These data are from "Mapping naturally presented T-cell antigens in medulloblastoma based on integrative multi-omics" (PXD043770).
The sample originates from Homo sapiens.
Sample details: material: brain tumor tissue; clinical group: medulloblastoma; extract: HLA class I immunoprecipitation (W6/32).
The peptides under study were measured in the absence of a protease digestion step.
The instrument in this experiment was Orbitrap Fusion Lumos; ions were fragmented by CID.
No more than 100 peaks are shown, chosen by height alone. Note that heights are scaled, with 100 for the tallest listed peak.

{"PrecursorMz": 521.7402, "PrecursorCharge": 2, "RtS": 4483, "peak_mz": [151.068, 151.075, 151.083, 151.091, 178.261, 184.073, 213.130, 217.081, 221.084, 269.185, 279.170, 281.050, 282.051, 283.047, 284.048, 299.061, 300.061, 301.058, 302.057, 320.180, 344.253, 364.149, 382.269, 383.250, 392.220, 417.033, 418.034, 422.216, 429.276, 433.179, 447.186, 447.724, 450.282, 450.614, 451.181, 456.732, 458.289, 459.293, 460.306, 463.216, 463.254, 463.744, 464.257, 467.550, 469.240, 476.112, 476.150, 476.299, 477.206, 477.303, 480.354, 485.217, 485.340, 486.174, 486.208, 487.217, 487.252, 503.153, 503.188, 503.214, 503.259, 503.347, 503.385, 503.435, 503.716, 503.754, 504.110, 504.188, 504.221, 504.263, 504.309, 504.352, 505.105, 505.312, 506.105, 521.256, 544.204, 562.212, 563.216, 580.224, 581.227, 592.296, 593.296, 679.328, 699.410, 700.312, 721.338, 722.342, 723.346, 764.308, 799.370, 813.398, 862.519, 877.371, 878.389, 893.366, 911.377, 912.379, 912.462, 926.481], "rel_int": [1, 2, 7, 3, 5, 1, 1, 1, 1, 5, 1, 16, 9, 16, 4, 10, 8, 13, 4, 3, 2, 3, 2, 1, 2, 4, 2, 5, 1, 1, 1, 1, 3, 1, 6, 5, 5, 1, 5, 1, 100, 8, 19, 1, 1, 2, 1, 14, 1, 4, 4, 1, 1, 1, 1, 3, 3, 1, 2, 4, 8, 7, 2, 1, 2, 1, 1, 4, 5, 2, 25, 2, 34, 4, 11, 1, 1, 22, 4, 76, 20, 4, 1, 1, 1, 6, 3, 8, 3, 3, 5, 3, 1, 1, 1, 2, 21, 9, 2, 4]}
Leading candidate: SEFSEPSFI (near certain, 99%)
Modified residues: none
Formula: C48H67N9O17
Calculated mass: 1041.4655 Da
Intensity explained: 45%
Bond coverage: 6 of 8
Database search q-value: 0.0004
From protein: Protein C-ets-1 (ETS1, P14921)
Neutral mass: 1041.466 Da
Fragment assignments: b2 at 217.08 | y2 at 279.17 | b3 at 364.15 | b4 at 451.18 | y4 at 463.25 | y4 13C at 464.26 | b5-H2O at 562.21 | b5-H2O 13C at 563.22 | b5 at 580.22 | b5 13C at 581.23 | y5 at 592.30 | y5 13C at 593.30 | y6 at 679.33 | b7 at 764.31 | b8-H2O at 893.37 | b8 at 911.38 | b8 13C at 912.38